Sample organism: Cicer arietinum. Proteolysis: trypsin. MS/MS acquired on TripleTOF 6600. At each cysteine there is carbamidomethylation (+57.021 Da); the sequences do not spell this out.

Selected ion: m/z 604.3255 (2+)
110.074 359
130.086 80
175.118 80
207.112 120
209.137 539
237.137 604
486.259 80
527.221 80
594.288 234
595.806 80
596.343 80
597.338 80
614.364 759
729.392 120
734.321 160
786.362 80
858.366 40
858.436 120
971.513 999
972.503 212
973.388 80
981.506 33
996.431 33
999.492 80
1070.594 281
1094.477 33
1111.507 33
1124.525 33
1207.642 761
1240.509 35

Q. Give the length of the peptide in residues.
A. The peptide has 10 residues.

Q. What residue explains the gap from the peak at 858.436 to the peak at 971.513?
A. The match is leucine or isoleucine (L/I): gap 113.077, residue mass 113.084.

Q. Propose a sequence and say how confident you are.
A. HVLEDPQTLR
How sure: near certain, 99%

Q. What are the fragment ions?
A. y8 at 971.513 | precursor at 1207.642 | y5 at 614.364 | b2 at 237.137 | a2 at 209.137 | H immonium at 110.074 | y9 at 1070.594 | b5 at 594.288 | y6 at 729.392 | y7 at 858.436 | y1 at 175.118 | y8^2 at 486.259 | precursor-NH3^2 at 595.806 | y5-H2O at 596.343 | y5-NH3 at 597.338

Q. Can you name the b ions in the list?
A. b2 and b5.

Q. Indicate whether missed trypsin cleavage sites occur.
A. No, none.

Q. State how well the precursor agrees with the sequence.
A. The error is +0.6 ppm, given a calculated m/z of 604.3251.